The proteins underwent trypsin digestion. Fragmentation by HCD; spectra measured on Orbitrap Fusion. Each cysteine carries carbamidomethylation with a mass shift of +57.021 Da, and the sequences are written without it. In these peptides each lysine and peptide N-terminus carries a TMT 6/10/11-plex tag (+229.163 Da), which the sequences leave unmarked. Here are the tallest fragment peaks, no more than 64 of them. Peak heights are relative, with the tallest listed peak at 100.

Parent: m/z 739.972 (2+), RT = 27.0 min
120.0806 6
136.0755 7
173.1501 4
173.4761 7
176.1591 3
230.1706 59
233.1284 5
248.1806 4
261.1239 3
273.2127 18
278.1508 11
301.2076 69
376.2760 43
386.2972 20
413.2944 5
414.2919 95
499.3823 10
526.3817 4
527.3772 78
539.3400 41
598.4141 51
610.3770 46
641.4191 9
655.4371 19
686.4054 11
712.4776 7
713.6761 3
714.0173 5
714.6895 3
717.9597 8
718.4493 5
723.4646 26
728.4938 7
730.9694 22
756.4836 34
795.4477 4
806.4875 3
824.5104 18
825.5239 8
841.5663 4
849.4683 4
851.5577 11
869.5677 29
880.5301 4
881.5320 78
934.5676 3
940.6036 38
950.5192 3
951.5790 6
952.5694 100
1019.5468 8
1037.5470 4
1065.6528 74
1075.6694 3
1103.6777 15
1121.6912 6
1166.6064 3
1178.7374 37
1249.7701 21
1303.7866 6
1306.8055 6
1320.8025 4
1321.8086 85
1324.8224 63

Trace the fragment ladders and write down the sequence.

Neutral precursor mass: 1477.929 Da, from m/z 739.972 at charge 2+.

y series read C-terminus first; origin at water plus a proton (19.018):
y1 376.2760: +357.2582 = K(+229.16)
y2 539.3400: +163.0640 = Y
y3 610.3770: +71.0370 = A
y4 723.4646: +113.0876 = L/I
y5 824.5104: +101.0458 = T
y6 881.5320: +57.0216 = G
y7 952.5694: +71.0374 = A
y8 1065.6528: +113.0834 = L/I
y9 1178.7374: +113.0846 = L/I
From: last y ion; to: whole peptide (MH+); difference: 300.20 = A with the terminal +229.16

Reading from the N-terminal end, the b series starts at a proton (1.007):
b1 301.2076: +300.2003 = A with the terminal +229.16
b2 414.2919: +113.0843 = L/I
b3 527.3772: +113.0853 = L/I
b4 598.4141: +71.0369 = A
b5 655.4371: +57.0230 = G
b6 756.4836: +101.0465 = T
b7 869.5677: +113.0841 = L/I
b8 940.6036: +71.0359 = A
b9 1103.6777: +163.0741 = Y
End of the b ladder to MH+ - H2O: 357.25 = K(+229.16)

Peptide: AIIAGTLAYK | calculated mass: 1477.927 Da. The masses do not tell L from I, so that choice is not read from the ladders.

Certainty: very high, 99%
Ions assigned: 136.08 is Y immonium | 230.17 is cleaved tag | 273.21 is a1 | 301.21 is b1 | 376.28 is y1 | 386.30 is a2 | 414.29 is b2 | 499.38 is a3 | 527.38 is b3 | 539.34 is y2 | 598.41 is b4 | 610.38 is y3 | 655.44 is b5 | 723.46 is y4 | 728.49 is a6 | 730.97 is parent-H2O 2+ | 756.48 is b6 | 824.51 is y5 | 851.56 is b7-H2O | 869.57 is b7 | 881.53 is y6 | 940.60 is b8 | 952.57 is y7 | 1065.65 is y8 | 1075.67 is a9 | 1103.68 is b9 | 1178.74 is y9